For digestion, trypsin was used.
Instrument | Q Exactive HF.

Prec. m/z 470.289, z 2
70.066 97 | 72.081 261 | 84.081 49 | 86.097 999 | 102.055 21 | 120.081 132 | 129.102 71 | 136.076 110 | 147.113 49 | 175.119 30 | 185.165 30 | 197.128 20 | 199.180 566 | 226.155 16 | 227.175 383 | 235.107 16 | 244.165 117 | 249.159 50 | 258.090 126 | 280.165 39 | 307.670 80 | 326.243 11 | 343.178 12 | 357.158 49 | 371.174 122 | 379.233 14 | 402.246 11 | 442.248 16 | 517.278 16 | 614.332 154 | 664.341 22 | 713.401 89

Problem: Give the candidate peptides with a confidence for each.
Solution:
#1 LIVPC(+57.02)IPK (prob. 98%)

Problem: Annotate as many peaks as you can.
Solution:
| m/z | ion |
|---|---|
| 147.113 | y1 |
| 244.165 | y2 |
| 517.278 | y4 |
| 614.332 | y5 |
| 307.670 | y5++ |
| 713.401 | y6 |
| 227.175 | b2 |
| 326.243 | b3 |
| 129.102 | y1-H2O |
| 226.155 | y2-H2O |
| 199.180 | a2 |
| 197.128 | internal VP |
| 258.090 | internal PC(+57.02) |
| 357.158 | internal VPC(+57.02) |
| 371.174 | internal PC(+57.02)I |
| 70.066 | immonium P |
| 72.081 | immonium V |
| 84.081 | immonium K-NH3 |
| 86.097 | immonium L/I |

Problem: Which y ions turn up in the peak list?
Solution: y1, y2, y4, y5 and y6.

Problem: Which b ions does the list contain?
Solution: b2 and b3.